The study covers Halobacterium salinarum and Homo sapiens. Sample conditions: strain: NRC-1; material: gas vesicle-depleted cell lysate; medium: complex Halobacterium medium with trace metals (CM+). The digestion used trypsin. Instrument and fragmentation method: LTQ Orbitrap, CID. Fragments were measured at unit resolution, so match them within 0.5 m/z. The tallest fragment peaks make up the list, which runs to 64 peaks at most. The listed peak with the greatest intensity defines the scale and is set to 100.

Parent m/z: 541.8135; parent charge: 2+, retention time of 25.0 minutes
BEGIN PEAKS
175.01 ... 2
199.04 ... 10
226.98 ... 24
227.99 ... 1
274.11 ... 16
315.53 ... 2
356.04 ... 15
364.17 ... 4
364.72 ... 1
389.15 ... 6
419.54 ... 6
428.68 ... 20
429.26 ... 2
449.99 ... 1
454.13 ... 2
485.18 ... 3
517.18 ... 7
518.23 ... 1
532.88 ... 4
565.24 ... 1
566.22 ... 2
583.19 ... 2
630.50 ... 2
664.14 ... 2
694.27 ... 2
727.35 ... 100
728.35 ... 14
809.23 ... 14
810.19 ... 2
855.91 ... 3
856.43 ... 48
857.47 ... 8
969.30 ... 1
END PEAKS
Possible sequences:
* LLEPIQDVR: 99%
Modifications: none | Molecular formula: C48H83N13O15 | Mass error: -0.7 ppm | Share of listed intensity explained: 95% | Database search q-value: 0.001 | Taxon: Halobacterium salinarum | Neutral mass: 1081.612 Da | Residues whose order the peaks leave open: none
Fragment annotation: y6 at 727.35 | y7 at 856.43 | b2 at 226.98 | y7 2+ at 428.68 | y2 at 274.11 | b3 at 356.04 | b7 at 809.23 | y6 isotope at 728.35 | a2 at 199.04 | y7 isotope at 857.47 | y4 at 517.18 | y7-H2O 2+ at 419.54 | y3 at 389.15 | y6 2+ at 364.17 | parent-H2O 2+ at 532.88 | y8 2+ at 485.18 | b7 isotope at 810.19 | y5 2+ at 315.53 | b6 at 694.27 | y1 at 175.01 | b5 at 566.22 | y4 isotope at 518.23